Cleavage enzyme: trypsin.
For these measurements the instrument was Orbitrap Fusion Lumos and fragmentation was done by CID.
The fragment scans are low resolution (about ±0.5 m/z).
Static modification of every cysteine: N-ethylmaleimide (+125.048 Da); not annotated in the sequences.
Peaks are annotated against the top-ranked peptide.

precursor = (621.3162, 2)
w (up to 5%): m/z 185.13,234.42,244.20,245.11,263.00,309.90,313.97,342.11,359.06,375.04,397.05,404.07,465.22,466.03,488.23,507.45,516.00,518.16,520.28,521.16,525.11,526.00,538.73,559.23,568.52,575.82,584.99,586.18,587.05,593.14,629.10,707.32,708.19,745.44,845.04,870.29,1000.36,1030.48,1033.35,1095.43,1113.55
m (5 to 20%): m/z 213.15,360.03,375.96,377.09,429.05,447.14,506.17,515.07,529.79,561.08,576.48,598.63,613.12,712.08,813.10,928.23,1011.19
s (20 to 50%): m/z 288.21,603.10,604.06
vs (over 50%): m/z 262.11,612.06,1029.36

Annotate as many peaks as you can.
- 185.13: a2
- 213.15: b2
- 313.97: b3
- 397.05: y3
- 429.05: b4
- 506.17: y9-18^2
- 526.00: y4
- 612.06: parent-18^2
- 629.10: b6
- 712.08: y6
- 813.10: y7
- 928.23: y8
- 1029.36: y9
- 1030.48: y9 13C
- 1095.43: b10

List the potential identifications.
1. LVTDTVSEYSK - 0.99

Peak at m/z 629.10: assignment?
m/z: 629.10 | Ion: b6 | Description: the first 6 residues (LVTDTV), charge 1+

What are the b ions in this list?
b2, b3, b4, b6 and b10.